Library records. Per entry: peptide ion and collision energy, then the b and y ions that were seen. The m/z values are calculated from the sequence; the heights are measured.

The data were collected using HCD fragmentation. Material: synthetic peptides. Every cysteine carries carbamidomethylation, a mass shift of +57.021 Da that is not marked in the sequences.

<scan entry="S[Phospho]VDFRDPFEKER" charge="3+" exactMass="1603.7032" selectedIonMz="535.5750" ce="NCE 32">
<peak_list>
  <ion moz="175.119" ab="7" label="y_1"/>
  <ion moz="216.632" ab="2" label="y_3^2"/>
  <ion moz="304.162" ab="3" label="y_2"/>
  <ion moz="354.687" ab="3" label="y_5^2"/>
  <ion moz="403.214" ab="100" label="y_6^2"/>
  <ion moz="432.257" ab="11" label="y_3"/>
  <ion moz="538.778" ab="3" label="y_8^2"/>
  <ion moz="561.299" ab="28" label="y_4"/>
  <ion moz="612.312" ab="36" label="y_9^2"/>
  <ion moz="669.826" ab="66" label="y_10^2"/>
  <ion moz="708.367" ab="18" label="y_5"/>
  <ion moz="719.360" ab="7" label="y_11^2"/>
  <ion moz="800.297" ab="7" label="b_6"/>
  <ion moz="805.420" ab="9" label="y_6"/>
</peak_list>
</scan>

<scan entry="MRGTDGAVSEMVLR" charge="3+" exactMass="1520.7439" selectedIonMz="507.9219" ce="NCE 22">
<peak_list>
  <ion moz="175.119" ab="9" label="y_1"/>
  <ion moz="259.660" ab="4" label="y_4^2"/>
  <ion moz="288.203" ab="9" label="y_2"/>
  <ion moz="345.155" ab="14" label="b_7^2"/>
  <ion moz="367.697" ab="16" label="y_6^2"/>
  <ion moz="387.271" ab="18" label="y_3"/>
  <ion moz="394.690" ab="16" label="b_8^2"/>
  <ion moz="417.231" ab="12" label="y_7^2"/>
  <ion moz="438.206" ab="11" label="b_9^2"/>
  <ion moz="502.727" ab="7" label="b_10^2"/>
  <ion moz="518.312" ab="47" label="y_4"/>
  <ion moz="561.245" ab="4" label="b_5"/>
  <ion moz="618.266" ab="7" label="b_6"/>
  <ion moz="647.354" ab="30" label="y_5"/>
  <ion moz="689.304" ab="100" label="b_7"/>
  <ion moz="734.387" ab="98" label="y_6"/>
  <ion moz="788.372" ab="32" label="b_8"/>
  <ion moz="833.455" ab="7" label="y_7"/>
  <ion moz="875.404" ab="4" label="b_9"/>
  <ion moz="1004.447" ab="4" label="b_10"/>
</peak_list>
</scan>

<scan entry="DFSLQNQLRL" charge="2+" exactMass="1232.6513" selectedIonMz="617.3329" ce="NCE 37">
<peak_list>
  <ion moz="132.102" ab="2" label="y_1"/>
  <ion moz="263.103" ab="47" label="b_2"/>
  <ion moz="288.203" ab="26" label="y_2"/>
  <ion moz="350.135" ab="22" label="b_3"/>
  <ion moz="401.287" ab="16" label="y_3"/>
  <ion moz="529.346" ab="16" label="y_4"/>
  <ion moz="643.389" ab="71" label="y_5"/>
  <ion moz="771.447" ab="100" label="y_6"/>
  <ion moz="884.531" ab="41" label="y_7"/>
  <ion moz="971.563" ab="86" label="y_8"/>
</peak_list>
</scan>

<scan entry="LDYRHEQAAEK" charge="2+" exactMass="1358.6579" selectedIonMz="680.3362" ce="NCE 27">
<peak_list>
  <ion moz="147.113" ab="6" label="y_1"/>
  <ion moz="276.155" ab="5" label="y_2"/>
  <ion moz="347.193" ab="4" label="y_3"/>
  <ion moz="418.230" ab="3" label="y_4"/>
  <ion moz="471.725" ab="3" label="b_7^2"/>
  <ion moz="507.244" ab="6" label="b_8^2"/>
  <ion moz="542.762" ab="9" label="b_9^2"/>
  <ion moz="546.288" ab="2" label="y_5"/>
  <ion moz="548.283" ab="2" label="b_4"/>
  <ion moz="566.281" ab="100" label="y_9^2"/>
  <ion moz="607.283" ab="19" label="b_10^2"/>
  <ion moz="675.331" ab="1" label="y_6"/>
  <ion moz="685.342" ab="1" label="b_5"/>
  <ion moz="812.390" ab="2" label="y_7"/>
  <ion moz="814.384" ab="3" label="b_6"/>
  <ion moz="942.443" ab="3" label="b_7"/>
  <ion moz="1013.480" ab="3" label="b_8"/>
  <ion moz="1084.517" ab="7" label="b_9"/>
  <ion moz="1213.560" ab="5" label="b_10"/>
</peak_list>
</scan>

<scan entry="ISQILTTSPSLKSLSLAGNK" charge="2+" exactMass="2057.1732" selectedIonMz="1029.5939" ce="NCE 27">
<peak_list>
  <ion moz="318.177" ab="17" label="y_3"/>
  <ion moz="329.182" ab="61" label="b_3"/>
  <ion moz="389.214" ab="22" label="y_4"/>
  <ion moz="442.266" ab="61" label="b_4"/>
  <ion moz="502.298" ab="6" label="y_5"/>
  <ion moz="555.350" ab="17" label="b_5"/>
  <ion moz="589.330" ab="22" label="y_6"/>
  <ion moz="656.398" ab="6" label="b_6"/>
  <ion moz="702.414" ab="11" label="y_7"/>
  <ion moz="752.422" ab="17" label="y_15^2"/>
  <ion moz="789.446" ab="17" label="y_8"/>
  <ion moz="808.965" ab="22" label="y_16^2"/>
  <ion moz="865.507" ab="11" label="y_17^2"/>
  <ion moz="917.541" ab="11" label="y_9"/>
  <ion moz="929.536" ab="17" label="y_18^2"/>
  <ion moz="973.052" ab="17" label="y_19^2"/>
  <ion moz="1117.658" ab="6" label="y_11"/>
  <ion moz="1214.710" ab="100" label="y_12"/>
  <ion moz="1301.742" ab="56" label="y_13"/>
  <ion moz="1402.790" ab="50" label="y_14"/>
  <ion moz="1503.838" ab="72" label="y_15"/>
  <ion moz="1616.922" ab="44" label="y_16"/>
  <ion moz="1730.006" ab="6" label="y_17"/>
</peak_list>
</scan>